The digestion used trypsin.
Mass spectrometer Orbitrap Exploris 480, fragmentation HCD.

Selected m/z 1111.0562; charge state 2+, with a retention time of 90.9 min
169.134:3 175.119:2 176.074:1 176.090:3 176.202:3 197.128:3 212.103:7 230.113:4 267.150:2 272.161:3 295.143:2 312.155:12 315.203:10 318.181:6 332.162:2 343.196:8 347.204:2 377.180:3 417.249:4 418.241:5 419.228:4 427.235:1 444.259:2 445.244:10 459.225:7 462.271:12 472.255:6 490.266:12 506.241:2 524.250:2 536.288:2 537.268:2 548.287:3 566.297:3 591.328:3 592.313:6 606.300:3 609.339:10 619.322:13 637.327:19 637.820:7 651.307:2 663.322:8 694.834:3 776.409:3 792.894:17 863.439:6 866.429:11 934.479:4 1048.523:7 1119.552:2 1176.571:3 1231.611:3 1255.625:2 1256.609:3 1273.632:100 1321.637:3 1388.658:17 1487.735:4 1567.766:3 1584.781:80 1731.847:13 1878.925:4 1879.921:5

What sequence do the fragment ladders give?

Precursor at m/z 1111.0562 and 2+, hence neutral mass 2220.098 Da.

With water plus a proton (19.018) as the starting point, the y ladder from the C-terminus reads:
y1 175.119: +156.101 = R
y3 347.204: +172.085 = a mass that would fit A + T
y4 418.241: +71.037 = A
y6 606.300: +188.059 = a mass that would fit G + M
y7 663.322: +57.022 = G
y8 776.409: +113.087 = L/I
y9 863.439: +87.030 = S
y10 934.479: +71.040 = A
y11 1048.523: +114.044 = N
y12 1119.552: +71.029 = A
y13 1176.571: +57.019 = G
y14 1273.632: +97.061 = P
y15 1388.658: +115.026 = D
y16 1487.735: +99.077 = V
y17 1584.781: +97.046 = P
y18 1731.847: +147.066 = F
y19 1878.925: +147.078 = F
Last y ion to whole peptide (MH+): 342.18 = a mass that would fit R + W

b fragments, read from the N-terminus, starting with one proton (1.007):
b 230.113: +229.106 = a mass that would fit Q + T
b 343.196: +113.083 = L/I
b 490.266: +147.070 = F

These singly charged ions give only part of the sequence: <229.106>LFFPVDPGANASLG<188.059>A<172.085>R. Any L could be I.

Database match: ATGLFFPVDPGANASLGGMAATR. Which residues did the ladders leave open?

229.106 Da is ATG, whose residues add up to 229.106.
188.059 Da is GM, whose residues add up to 188.062.
172.085 Da is AT, whose residues add up to 172.085.
Peptide mass: 2220.100 Da (calculated).

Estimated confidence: 0.99
What each peak is: [(1273.632, "y14+"), (1584.781, "y17+"), (792.894, "y17++"), (1388.658, "y15+"), (619.322, "b6-H2O+"), (1731.847, "y18+"), (490.266, "b5+"), (312.155, "int(PVD)"), (462.271, "a5+"), (866.429, "y18++"), (315.203, "a4+"), (343.196, "b4+"), (663.322, "y7+"), (1048.523, "y11+"), (459.225, "int(FPVD)"), (212.103, "b3-H2O+"), (863.439, "y9+"), (318.181, "int(GLF)"), (472.255, "b5-H2O+"), (418.241, "y4+"), (1879.921, "y19+ isotope"), (934.479, "y10+"), (230.113, "b3+"), (419.228, "int(TGLF)"), (1487.735, "y16+"), (1878.925, "y19+"), (272.161, "int(TGL)"), (1176.571, "y13+"), (694.834, "y15++"), (606.300, "y6+"), (169.134, "int(PV-CO)"), (776.409, "y8+"), (1256.609, "y14-NH3+"), (197.128, "int(PV)"), (1567.766, "y17-NH3+"), (295.143, "int(FF)"), (267.150, "int(FF-CO)"), (347.204, "y3+"), (175.119, "y1+"), (1255.625, "y14-H2O+"), (537.268, "int(PVDPGA)"), (1119.552, "y12+")]